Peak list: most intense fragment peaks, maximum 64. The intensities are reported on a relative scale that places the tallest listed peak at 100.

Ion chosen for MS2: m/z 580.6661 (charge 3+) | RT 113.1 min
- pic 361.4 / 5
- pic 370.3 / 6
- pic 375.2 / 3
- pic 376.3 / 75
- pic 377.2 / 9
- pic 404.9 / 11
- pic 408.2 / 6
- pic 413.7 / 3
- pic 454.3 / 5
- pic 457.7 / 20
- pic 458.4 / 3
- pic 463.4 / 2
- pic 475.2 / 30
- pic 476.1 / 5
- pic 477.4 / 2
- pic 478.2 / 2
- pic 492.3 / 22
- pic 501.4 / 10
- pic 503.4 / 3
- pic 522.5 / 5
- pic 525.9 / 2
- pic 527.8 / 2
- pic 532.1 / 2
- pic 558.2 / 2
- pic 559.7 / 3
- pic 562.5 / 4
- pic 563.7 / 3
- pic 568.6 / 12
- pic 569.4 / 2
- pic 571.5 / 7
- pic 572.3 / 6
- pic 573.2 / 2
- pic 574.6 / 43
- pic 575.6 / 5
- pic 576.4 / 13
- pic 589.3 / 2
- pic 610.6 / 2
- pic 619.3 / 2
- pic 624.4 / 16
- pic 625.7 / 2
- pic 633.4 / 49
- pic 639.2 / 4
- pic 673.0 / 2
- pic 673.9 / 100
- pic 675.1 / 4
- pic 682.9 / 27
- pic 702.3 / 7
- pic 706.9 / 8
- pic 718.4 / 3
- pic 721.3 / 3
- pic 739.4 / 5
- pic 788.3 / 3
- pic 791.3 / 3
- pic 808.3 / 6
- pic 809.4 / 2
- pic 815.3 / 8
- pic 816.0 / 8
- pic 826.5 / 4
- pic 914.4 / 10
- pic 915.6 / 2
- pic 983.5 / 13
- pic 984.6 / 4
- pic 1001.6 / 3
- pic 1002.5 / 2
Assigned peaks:
376.3 y1
377.2 y1 iso1
404.9 y5-H2O++
413.7 y5++
457.7 b6++
463.4 y6++
475.2 y2
476.1 y2 iso1
492.3 b7-H2O++
501.4 b7++
574.6 prec-H2O+++
576.4 y3 or y8++
589.3 b3
624.4 b9-H2O++
633.4 b9++
673.9 b10-H2O++
682.9 b10++
702.3 b4
739.4 y4
815.3 b5
826.5 y5
914.4 b6
915.6 b6 iso1
983.5 b7-H2O
984.6 b7-H2O iso1
1001.6 b7
1002.5 b7 iso1
Peptide: [TMT6plex]-DQ[Deamidated]DLIVSYTVK[TMT6plex]
Chance of being right: 0.75
Other contenders: another sequence or form (0.25)
Measured neutral mass: 1738.976 Da

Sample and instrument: Species of origin: Paratrimastix pyriformis. Sample details: material: cells; tmt channels: differential centrifugation subcellular fractions (LOPIT). Proteolytic enzyme: trypsin. Data were collected with CID fragmentation on Orbitrap Fusion. Fragment masses are of low resolution, good to about 0.5 m/z.